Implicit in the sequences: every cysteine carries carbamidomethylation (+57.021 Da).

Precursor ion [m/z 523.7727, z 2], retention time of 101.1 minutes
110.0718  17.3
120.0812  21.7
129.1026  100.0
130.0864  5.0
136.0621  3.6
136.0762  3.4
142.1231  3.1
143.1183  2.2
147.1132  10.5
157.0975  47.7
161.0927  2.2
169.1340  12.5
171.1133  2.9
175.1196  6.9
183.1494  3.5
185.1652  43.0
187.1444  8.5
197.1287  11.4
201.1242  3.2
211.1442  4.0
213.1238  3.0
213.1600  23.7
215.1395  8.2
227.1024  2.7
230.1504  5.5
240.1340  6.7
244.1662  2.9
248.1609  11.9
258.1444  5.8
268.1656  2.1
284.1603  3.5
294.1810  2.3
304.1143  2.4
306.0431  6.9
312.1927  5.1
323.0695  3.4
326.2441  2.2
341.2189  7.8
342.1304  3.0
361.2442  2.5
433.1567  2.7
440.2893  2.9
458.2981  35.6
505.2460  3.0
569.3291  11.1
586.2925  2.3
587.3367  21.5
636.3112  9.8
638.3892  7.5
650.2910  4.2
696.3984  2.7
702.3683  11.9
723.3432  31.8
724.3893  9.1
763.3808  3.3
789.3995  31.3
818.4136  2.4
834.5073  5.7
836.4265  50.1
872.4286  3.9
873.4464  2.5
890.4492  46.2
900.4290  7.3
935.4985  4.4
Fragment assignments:
  129.1026 a1
  130.0864 y1-NH3
  147.1132 y1
  157.0975 b1
  183.1494 int. PL-CO
  187.1444 int. LT-CO
  197.1287 int. LT-H2O
  211.1442 int. PL
  215.1395 int. LT
  227.1024 int. EP
  230.1504 a2
  240.1340 b2-H2O
  248.1609 y2
  258.1444 b2
  294.1810 int. PLT-H2O
  304.1143 int. TSD
  312.1927 int. PLT
  342.1304 int. DEP
  361.2442 y3
  433.1567 int. TSDE
  440.2893 y4-H2O
  458.2981 y4
  569.3291 y5-H2O
  587.3367 y5
  702.3683 y6
  789.3995 y7
  890.4492 y8
  900.4290 b8
Putative IDs:
1) [Carbamyl]-ITSDEPLTK (high)
Modified residues: carbamylation on the N-terminus; Order not fixed by the main ion series: none

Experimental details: Taxonomy: Homo sapiens. Experimental condition: strain: HEK293T; material: cells; method: Q Exactive, data-dependent MS/MS. The peptides come from proteins digested with trypsin. Fragmentation by HCD.